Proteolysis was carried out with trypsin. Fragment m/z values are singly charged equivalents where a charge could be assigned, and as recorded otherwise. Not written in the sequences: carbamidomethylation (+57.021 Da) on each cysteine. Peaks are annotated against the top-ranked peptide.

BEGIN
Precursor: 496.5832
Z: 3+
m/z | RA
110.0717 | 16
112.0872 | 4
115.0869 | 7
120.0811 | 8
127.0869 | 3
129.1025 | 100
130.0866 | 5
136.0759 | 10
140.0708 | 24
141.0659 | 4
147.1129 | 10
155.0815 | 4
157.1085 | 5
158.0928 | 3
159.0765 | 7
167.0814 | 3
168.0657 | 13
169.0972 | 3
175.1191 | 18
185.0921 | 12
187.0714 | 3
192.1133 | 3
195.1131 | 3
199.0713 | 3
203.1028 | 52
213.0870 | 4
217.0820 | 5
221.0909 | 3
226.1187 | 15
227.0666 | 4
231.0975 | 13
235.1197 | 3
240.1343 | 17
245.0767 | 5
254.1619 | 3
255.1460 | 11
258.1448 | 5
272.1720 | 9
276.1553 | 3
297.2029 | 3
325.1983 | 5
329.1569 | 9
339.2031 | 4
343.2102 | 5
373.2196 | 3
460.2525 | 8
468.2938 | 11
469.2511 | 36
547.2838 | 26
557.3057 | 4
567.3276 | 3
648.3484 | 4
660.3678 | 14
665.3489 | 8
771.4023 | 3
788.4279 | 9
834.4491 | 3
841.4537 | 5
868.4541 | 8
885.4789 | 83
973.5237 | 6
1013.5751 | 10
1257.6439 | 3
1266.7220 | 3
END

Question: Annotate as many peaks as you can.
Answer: {"175.12": "y1", "272.17": "y2", "373.22": "y3", "460.25": "y4", "547.28": "y5", "660.37": "y6", "788.43": "y7", "885.48": "y8", "1013.58": "y9", "1257.64": "y11", "231.10": "b2", "157.11": "y1-H2O", "158.09": "y1-NH3", "254.16": "y2-H2O", "255.15": "y2-NH3", "771.40": "y7-NH3", "868.45": "y8-NH3", "213.09": "b2-H2O", "203.10": "a2", "339.20": "internal-PQI", "112.09": "Imm-R-NH3"}

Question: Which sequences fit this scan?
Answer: TEDEKPQISSTPR - high, 99%